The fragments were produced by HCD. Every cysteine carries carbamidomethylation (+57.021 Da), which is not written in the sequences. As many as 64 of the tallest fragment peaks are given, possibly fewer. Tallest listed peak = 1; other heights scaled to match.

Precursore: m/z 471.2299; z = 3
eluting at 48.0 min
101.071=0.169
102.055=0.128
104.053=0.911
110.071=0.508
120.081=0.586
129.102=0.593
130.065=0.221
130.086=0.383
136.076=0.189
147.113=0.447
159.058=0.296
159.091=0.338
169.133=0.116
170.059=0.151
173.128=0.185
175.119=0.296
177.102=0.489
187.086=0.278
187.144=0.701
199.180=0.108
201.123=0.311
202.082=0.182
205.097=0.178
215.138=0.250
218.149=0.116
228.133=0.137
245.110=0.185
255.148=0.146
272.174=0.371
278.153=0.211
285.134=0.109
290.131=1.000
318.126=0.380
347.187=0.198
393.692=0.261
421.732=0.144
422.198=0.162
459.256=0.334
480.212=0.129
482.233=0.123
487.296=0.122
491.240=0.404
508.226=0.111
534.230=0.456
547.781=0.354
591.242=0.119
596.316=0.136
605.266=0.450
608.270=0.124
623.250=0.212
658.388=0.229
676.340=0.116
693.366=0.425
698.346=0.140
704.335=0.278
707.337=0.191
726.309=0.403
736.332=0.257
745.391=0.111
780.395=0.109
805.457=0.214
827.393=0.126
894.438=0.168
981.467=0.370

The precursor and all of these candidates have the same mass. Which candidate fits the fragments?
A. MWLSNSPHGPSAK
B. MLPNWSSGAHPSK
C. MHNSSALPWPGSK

A: MWLSNSPHGPSAK. The counts of b and y ions that match are 12 for A, 2 for B and 1 for C.

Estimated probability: 0.99
Ion assignments: a2 290.131, Imm-M 104.053, y1-H2O 129.102, Imm-H 110.071, y1 147.113, y7 693.366, y10^2 491.240, y1-NH3 130.086, b2 318.126, y10 981.467, y11^2 547.781, Imm-W 159.091, y5 459.256, y2-NH3 201.123, y7^2 347.187, int(SN) 202.082, y9 894.438, y6 596.316, y10-H2O^2 482.233, y7-NH3 676.340, y2 218.149, y8 780.395